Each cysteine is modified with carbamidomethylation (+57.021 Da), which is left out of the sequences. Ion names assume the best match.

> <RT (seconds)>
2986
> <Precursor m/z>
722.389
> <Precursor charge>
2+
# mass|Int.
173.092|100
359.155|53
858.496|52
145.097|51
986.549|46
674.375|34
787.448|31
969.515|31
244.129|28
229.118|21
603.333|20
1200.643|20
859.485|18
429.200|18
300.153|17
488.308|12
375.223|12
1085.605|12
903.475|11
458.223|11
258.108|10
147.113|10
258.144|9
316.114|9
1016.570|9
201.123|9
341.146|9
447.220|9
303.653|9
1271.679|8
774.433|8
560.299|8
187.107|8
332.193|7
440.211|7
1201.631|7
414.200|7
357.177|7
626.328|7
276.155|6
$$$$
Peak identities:
147.113	y1 +K
276.155	y2 +E
375.223	y3 +V
488.308	y4 +L
603.333	y5 +D
674.375	y6 +A
787.448	y7 +L
858.496	y8 +A
986.549	y9 +Q
1085.605	y10 +V
1200.643	y11 +D
1271.679	y12 +A
173.092	b2 +TA
244.129	b3 +A
359.155	b4 +D
458.223	b5 +V
258.144	y2-H2O
969.515	y9-NH3
341.146	b4-H2O
440.211	b5-H2O
145.097	a2
201.123	int(DL-CO)
229.118	int(DL)
258.108	int(AAD)
300.153	int(LAD)
357.177	int(AADV)
414.200	int(ADVQ)
Peptide call: TAADVQALADLVEK
Conf.: confident, 99%
Modified residues: none
Calculated monoisotopic mass: 1442.7617 Da
Matched intensity: 83%
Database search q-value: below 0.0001
Protein: GntR family transcriptional regulator (RAM_19750, A0A9R0NXG0)
Protein's organism: Amycolatopsis mediterranei

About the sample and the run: Sample source (organism): Amycolatopsis mediterranei S699. Recorded for this sample: material: cells. Protein digestion was performed with trypsin. The mass spectrometer was Q Exactive.